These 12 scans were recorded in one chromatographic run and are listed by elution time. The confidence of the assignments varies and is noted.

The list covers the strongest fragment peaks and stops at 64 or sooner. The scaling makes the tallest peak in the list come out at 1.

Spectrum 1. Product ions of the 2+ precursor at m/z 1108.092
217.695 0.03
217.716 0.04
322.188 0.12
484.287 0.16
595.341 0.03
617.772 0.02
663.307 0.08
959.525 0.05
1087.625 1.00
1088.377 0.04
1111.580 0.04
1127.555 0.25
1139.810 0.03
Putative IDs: none found

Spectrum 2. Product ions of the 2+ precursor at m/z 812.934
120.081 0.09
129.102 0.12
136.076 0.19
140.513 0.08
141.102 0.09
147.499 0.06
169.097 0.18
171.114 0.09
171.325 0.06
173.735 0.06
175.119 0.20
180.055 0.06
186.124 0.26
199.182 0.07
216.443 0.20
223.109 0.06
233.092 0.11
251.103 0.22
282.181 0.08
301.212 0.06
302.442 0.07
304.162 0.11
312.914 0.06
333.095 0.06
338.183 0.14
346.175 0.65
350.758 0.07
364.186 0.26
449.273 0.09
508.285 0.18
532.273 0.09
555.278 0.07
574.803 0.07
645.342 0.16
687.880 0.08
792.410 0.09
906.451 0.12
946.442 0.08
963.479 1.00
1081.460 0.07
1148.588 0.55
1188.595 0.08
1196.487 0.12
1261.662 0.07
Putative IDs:
#1 YSLIK(+57.02)GNFHAVYR	leaning
Peak identities: 120.081 -> F immonium | 136.076 -> Y immonium | 175.119 -> y1 | 223.109 -> a2 | 233.092 -> b2-H2O | 251.103 -> b2 | 338.183 -> y2 | 346.175 -> b3-H2O | 364.186 -> b3 | 508.285 -> y4 | 574.803 -> y9 2+ | 645.342 -> y5 | 687.880 -> y11 2+ | 792.410 -> y6 | 906.451 -> y7 | 946.442 -> y8-NH3 | 963.479 -> y8 | 1148.588 -> y9 | 1188.595 -> b10 | 1261.662 -> y10

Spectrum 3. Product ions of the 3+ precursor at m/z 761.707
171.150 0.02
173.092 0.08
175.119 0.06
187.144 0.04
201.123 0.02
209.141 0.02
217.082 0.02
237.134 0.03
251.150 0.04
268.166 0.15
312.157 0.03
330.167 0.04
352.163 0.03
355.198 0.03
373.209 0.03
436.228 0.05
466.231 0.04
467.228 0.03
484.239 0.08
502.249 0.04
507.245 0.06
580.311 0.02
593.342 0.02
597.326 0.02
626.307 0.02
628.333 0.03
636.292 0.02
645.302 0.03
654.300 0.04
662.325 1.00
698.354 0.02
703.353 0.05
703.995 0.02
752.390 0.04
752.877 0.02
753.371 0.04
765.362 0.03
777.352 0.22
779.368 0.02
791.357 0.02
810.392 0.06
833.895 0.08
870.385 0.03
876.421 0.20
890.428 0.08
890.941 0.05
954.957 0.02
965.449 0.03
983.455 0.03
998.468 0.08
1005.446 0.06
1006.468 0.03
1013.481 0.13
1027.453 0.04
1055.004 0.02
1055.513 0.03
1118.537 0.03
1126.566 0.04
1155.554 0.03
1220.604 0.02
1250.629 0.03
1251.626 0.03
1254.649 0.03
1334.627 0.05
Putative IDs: unidentified

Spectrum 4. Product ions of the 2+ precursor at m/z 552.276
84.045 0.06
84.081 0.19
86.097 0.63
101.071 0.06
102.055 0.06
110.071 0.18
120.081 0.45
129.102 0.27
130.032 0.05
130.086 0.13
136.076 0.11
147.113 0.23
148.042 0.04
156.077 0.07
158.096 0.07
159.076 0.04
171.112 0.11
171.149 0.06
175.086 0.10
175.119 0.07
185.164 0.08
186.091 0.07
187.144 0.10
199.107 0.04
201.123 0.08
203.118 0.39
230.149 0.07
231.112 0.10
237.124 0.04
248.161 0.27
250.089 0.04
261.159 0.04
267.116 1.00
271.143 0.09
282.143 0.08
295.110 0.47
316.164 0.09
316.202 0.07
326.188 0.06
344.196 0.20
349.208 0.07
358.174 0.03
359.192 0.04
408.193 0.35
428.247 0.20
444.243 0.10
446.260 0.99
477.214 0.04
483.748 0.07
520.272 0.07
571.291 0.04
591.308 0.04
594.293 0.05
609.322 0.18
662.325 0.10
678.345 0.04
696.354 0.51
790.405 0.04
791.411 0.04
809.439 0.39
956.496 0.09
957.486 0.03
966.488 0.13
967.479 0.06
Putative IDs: no confident match

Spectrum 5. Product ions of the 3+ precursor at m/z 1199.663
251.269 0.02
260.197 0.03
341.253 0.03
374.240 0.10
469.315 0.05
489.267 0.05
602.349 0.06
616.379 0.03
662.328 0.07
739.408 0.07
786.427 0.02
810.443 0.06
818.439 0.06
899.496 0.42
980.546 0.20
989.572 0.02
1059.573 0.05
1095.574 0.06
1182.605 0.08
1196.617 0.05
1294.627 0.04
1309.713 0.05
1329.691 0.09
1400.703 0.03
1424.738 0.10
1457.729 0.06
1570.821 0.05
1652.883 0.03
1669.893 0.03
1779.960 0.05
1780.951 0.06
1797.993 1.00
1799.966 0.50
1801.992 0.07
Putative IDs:
#1 LFIQLTLSSFHGFLVALQYGFANGEVKAELRK	doubtful
Peak identities: 374.240 -> b3 | 616.379 -> y5

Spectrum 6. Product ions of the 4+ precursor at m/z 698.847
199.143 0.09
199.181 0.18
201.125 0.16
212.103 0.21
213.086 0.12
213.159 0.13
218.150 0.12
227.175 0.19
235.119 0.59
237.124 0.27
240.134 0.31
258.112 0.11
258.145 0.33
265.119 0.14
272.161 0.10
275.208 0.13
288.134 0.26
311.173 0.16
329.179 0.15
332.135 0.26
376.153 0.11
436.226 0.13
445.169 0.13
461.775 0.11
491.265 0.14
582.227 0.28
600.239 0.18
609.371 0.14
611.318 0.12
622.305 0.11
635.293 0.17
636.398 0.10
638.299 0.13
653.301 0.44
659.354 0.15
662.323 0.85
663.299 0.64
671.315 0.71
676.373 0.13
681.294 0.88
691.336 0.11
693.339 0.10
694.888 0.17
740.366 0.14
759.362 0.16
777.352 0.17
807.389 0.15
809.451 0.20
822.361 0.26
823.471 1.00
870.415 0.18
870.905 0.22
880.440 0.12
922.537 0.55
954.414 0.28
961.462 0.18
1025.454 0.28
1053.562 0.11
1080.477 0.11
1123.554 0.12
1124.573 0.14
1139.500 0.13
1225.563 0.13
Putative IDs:
#1 LVRPE(+14.02)VDVMC(+57.02)TAFHDNEETFLKK	doubtful
#2 LVR(+14.02)PEVDVMC(+57.02)TAFHDNEETFLKK	doubtful
The site of the modification is ambiguous.
Peak identities under the best match: 213.159 -> b2 | 275.208 -> y2 | 461.775 -> b8 2+ | 609.371 -> b5 | 622.305 -> y10-NH3 2+ | 636.398 -> y5 | 693.339 -> b12 2+ | 823.471 -> b7 | 870.415 -> y14 2+ | 922.537 -> b8 | 1053.562 -> b9 | 1123.554 -> y9

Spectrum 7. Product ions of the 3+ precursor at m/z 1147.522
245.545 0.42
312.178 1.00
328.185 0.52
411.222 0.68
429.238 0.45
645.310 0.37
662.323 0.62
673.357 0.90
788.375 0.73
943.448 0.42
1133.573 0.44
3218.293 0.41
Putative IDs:
#1 EVVTSEDGSDC(+57.02)PEAM(+15.99)DLGTLSGIGTLDGFRHR selected as M+3	tentative
Peak identities: 312.178 -> y2 | 328.185 -> b3 | 411.222 -> b4-H2O | 429.238 -> b4 | 645.310 -> b6

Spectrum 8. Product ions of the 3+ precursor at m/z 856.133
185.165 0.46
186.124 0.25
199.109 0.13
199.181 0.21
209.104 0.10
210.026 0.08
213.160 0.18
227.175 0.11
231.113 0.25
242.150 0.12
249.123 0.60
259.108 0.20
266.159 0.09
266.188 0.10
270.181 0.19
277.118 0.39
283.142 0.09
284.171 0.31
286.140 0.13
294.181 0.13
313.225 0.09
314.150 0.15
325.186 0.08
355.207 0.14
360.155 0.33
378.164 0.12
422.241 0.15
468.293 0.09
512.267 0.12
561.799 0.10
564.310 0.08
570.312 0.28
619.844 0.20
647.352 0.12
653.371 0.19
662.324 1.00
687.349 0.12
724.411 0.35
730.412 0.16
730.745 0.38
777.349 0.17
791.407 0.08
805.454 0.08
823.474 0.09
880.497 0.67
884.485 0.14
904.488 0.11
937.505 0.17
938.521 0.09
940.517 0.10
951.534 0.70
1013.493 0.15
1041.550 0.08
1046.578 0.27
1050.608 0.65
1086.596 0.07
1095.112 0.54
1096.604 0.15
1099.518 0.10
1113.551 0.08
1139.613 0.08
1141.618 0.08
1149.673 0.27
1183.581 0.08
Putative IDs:
#1 EFTPPVQAAYQK(+57.02)VVAGVANALAHK	leaning
Peak identities: 199.109 -> int TP | 209.104 -> int AH | 249.123 -> a2 | 259.108 -> b2-H2O | 266.159 -> y2-H2O | 270.181 -> int VVA | 277.118 -> b2 | 284.171 -> y2 | 294.181 -> int PPV | 325.186 -> int PVQ | 355.207 -> y3 | 360.155 -> b3-H2O | 378.164 -> b3 | 422.241 -> int PPVQ | 468.293 -> y4 | 564.310 -> int PPVQAA | 653.371 -> y6 | 724.411 -> y7 | 730.412 -> y21 3+ | 730.745 -> y21 3+ iso1 | 823.474 -> y8 | 880.497 -> y9 | 884.485 -> y17 2+ | 951.534 -> y10 | 1041.550 -> b20-NH3 2+ | 1046.578 -> y20 2+ | 1050.608 -> y11 | 1086.596 -> y21-NH3 2+ | 1095.112 -> y21 2+ | 1149.673 -> y12

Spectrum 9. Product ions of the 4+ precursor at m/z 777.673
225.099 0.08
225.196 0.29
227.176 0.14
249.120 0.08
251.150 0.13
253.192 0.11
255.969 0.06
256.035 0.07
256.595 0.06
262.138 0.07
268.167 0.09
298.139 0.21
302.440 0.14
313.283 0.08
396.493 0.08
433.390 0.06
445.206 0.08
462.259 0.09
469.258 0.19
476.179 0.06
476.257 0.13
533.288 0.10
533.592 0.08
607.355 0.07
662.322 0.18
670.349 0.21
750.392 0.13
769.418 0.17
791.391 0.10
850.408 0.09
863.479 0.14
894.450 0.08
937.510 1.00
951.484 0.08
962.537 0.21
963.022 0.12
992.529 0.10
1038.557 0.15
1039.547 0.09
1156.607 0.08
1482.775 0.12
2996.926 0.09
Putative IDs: no confident match

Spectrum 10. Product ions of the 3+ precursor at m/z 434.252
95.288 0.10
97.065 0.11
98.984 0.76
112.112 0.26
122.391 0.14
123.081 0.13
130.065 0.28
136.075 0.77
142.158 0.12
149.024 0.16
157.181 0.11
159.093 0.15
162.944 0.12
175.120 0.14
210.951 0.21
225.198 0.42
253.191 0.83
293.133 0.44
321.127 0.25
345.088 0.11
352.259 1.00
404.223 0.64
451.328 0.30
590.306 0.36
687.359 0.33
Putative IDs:
#1 (+26.02)-LLVVYPWTQR	fairly confident
Modified residues: an acetaldehyde adduct on the N-terminus
Peak identities: 112.112 -> a1 | 136.075 -> Y immonium | 159.093 -> W immonium | 175.120 -> y1 | 225.198 -> a2 | 253.191 -> b2 | 352.259 -> b3 | 404.223 -> y3 | 451.328 -> b4 | 590.306 -> y4 | 687.359 -> y5

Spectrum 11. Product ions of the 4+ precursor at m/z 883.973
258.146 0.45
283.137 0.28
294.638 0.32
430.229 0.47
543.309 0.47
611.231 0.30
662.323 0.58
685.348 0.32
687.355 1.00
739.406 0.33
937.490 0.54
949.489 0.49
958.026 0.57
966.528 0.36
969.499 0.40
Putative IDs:
#1 AAVTSLWSKMNVEEAGGEALGRLLVVYPWTQR selected as M+1	tentative
Peak identities: 430.229 -> b5 | 543.309 -> b6 | 687.355 -> y5 | 949.489 -> y7 | 958.026 -> y17 2+

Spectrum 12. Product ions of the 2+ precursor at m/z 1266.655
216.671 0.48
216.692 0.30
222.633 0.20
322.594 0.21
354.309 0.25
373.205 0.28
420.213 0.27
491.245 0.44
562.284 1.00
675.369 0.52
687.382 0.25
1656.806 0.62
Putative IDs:
#1 ASFERM(+15.99)DHLRQLQNIIQATSR selected as M+2	tentative
Peak identities: 562.284 -> y5 | 675.369 -> y6

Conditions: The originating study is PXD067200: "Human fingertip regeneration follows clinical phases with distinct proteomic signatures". Sample organism: Homo sapiens. Human fingertip amputations were treated with a silicone finger cap with a reservoir from which wound fluid was collected at regular intervals during regeneration. Wound fluid proteomes were profiled by gel-based LC-MS/MS to characterize four clinically defined regeneration phases (coagulation, hypergranulation, proliferation, epithelialization). Each wound fluid sample was separated on a gel and cut into several regions that were measured separately. Wound fluid proteins separated by gel; gel regions excised, reduced, alkylated, in-gel trypsin digested; retention time peptide standards spiked; nano-LC with trap column, 90 min gradient; Q Exactive HF data-dependent acquisition, label-free. The sample: material: wound fluid; clinical group: fingertip amputation wound; treatment: silicone finger cap. Protein cleavage by trypsin. Acquisition was done on Q Exactive HF.